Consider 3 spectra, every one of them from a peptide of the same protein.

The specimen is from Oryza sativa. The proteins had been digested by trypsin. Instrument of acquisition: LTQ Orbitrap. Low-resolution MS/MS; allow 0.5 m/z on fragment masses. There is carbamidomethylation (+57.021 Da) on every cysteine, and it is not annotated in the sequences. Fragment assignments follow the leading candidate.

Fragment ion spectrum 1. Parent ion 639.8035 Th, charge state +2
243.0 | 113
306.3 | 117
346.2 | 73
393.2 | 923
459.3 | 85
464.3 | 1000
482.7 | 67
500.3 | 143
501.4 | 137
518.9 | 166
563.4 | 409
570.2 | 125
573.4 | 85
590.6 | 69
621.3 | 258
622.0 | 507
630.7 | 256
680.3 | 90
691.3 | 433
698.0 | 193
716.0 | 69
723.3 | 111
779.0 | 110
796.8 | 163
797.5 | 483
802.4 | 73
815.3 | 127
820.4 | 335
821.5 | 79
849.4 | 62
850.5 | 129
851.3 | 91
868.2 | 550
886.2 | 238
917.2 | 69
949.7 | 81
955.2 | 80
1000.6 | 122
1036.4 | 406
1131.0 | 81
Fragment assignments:
306.3 y2
393.2 y3
464.3 y4
563.4 y5
691.3 y6
346.2 y6^2+
820.4 y7
1036.4 y9
518.9 y9^2+
243.0 b2
459.3 b4
815.3 b7
886.2 b8
802.4 y7-H2O
570.2 b5-H2O
797.5 b7-H2O
630.7 p-H2O^2+
821.5 y7 isotope
Peptide: ELSEEQVASMR
Chance of being right: 0.99
Other possibilities: nothing close

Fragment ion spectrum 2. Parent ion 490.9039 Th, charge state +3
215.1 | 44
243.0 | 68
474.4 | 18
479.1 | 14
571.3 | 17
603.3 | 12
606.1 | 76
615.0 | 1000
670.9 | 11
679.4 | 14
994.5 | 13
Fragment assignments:
474.4 y3
603.3 y4
994.5 y7
615.0 y9^2+
243.0 b2
215.1 a2
Peptide: LEPHEFDEWIR
Chance of being right: 0.99
Other possibilities: nothing close

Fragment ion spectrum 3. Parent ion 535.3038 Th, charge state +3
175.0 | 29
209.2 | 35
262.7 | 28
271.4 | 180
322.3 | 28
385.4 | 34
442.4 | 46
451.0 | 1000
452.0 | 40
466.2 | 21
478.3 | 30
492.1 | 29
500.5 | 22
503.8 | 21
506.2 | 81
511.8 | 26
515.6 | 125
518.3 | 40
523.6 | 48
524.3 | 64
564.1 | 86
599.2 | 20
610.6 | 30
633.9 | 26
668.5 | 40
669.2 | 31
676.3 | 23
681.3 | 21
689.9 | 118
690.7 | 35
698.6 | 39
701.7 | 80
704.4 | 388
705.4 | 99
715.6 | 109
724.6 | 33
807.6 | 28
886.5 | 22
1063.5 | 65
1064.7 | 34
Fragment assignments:
175.0 y1
385.4 y3
271.4 y4^2+
451.0 y7^2+
515.6 y8^2+
564.1 y9^2+
698.6 y11^2+
209.2 b2
322.3 b3
478.3 b4
704.4 b6
1063.5 b9
610.6 b10^2+
715.6 b12^2+
705.4 b6 isotope
1064.7 b9 isotope
Peptide: AHLRPEPFDRPLR
Chance of being right: 0.99
Other possibilities: nothing close

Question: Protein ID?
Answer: Probable calcium-binding protein CML7 (CML7, Q84VG0).

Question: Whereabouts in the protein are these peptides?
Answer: ELSEEQVASMR (5-15), AHLRPEPFDRPLR (74-86), LEPHEFDEWIR (116-126).

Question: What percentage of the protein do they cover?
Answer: Coverage by residue: 35 of 148 (24%).